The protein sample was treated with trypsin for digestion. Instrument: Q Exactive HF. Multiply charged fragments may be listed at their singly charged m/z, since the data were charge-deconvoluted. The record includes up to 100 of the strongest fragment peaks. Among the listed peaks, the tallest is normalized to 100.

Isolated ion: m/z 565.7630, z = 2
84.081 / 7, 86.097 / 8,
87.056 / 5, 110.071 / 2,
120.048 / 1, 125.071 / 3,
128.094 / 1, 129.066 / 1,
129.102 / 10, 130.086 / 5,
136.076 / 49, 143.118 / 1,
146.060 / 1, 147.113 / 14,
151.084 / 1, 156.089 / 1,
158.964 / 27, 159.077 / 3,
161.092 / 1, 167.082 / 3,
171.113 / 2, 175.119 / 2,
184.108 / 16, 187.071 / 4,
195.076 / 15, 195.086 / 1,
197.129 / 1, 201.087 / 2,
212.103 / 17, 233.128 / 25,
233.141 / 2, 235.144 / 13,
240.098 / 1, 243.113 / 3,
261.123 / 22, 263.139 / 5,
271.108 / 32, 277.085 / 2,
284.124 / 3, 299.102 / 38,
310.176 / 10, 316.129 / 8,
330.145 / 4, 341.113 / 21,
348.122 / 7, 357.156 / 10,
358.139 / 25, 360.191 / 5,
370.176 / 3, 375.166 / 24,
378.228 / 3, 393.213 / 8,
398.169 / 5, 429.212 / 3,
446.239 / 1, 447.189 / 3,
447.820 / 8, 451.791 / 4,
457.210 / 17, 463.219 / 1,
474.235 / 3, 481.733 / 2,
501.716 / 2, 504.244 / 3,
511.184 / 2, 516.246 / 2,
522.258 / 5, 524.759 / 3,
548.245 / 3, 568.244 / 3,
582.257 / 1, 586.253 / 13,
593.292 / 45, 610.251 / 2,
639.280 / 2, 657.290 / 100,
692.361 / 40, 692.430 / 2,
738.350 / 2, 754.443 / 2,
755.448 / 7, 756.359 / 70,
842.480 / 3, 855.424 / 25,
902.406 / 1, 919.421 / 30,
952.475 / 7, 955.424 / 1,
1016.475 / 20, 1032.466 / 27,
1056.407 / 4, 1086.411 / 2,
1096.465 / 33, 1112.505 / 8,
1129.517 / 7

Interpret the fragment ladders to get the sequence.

Precursor record: m/z 565.7630 | charge 2+ | neutral mass 1129.511 Da.

y series from the C-terminal end, starting value H2O + H+ (19.018):
y1 147.113: +128.095 = K
y2 310.176: +163.063 = Y
y3 457.210: +147.034 = M(+15.99)
y4 586.253: +129.043 = E
y5 657.290: +71.037 = A
y6 756.359: +99.069 = V
y7 919.421: +163.062 = Y
y8 1016.475: +97.054 = P
Going from the last y ion to the whole peptide (MH+): 114.04 = N

For the b series, read from the N-terminus and start from a proton (1.007):
b2 212.103: +211.096 = a gap that may be N + P (this step gives no order)
b3 375.166: +163.063 = Y
b4 474.235: +99.069 = V

Calculated mass 1129.511 Da; matched peptide NPYVAEM(+15.99)YK.

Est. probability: 0.99
Fragment assignments: y1 147.11 | y2 310.18 | y3 457.21 | y4 586.25 | y5 657.29 | y6 756.36 | y7 919.42 | y8 1016.48 | b2 212.10 | b3 375.17 | b4 474.24 | y1-H2O 129.10 | y1-NH3 130.09 | y3-CH4SO 393.21 | y4-CH4SO 522.26 | y4-H2O 568.24 | y5-CH4SO 593.29 | y5-H2O 639.28 | y6-CH4SO 692.36 | y6-H2O 738.35 | y7-CH4SO 855.42 | y8-CH4SO 952.48 | b2-NH3 195.08 | b3-H2O 357.16 | b3-NH3 358.14 | a1 87.06 | a2 184.11 | a4 446.24 | int VA-CO 143.12 | int VA 171.11 | int AE 201.09 | int PY-CO 233.13 | int YV-CO 235.14 | int PY 261.12 | int YV 263.14 | int EM(+15.99) 277.09 | int AEM(+15.99) 348.12 | int PYV 360.19 | int VAEM(+15.99) 447.19 | int YVAE 463.22 | int AEM(+15.99)Y 511.18 | imm. K-NH3 84.08 | imm. Y 136.08